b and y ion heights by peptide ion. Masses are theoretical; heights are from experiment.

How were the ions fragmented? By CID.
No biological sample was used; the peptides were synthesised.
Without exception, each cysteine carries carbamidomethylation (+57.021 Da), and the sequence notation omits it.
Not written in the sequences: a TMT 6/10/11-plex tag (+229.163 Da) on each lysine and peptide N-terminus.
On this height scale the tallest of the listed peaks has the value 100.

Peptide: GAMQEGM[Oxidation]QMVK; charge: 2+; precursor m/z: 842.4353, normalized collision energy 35
376.276	100	y1
746.370	100	b5
938.500	50	y6
1308.595	100	b10

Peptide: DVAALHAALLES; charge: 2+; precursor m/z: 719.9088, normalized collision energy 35
345.197	1	b1
418.745	15	b6++
454.264	29	b7++
489.782	89	b8++
498.280	1	y10++
515.303	1	b3
532.298	8	y5
546.324	100	b9++
586.340	4	b4
603.335	42	y6
667.388	87	b11++
699.424	11	b5
740.394	2	y7
836.483	7	b6
907.520	5	b7
978.557	3	b8
1091.641	1	b9

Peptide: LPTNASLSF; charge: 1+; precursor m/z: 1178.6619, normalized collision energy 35
343.254	14	b1
366.202	1	y3
440.307	1	b2
453.234	4	y4
541.355	8	b3
638.314	1	y6
655.398	29	b4
726.435	50	b5
813.467	75	b6
836.415	81	y8
926.551	100	b7
1013.583	91	b8

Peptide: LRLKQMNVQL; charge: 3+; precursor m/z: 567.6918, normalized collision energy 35
473.272	5	y4
485.352	11	b4++
549.382	16	b5++
614.902	11	b6++
671.923	79	b7++
679.911	5	y9++
721.458	100	b8++
785.487	90	b9++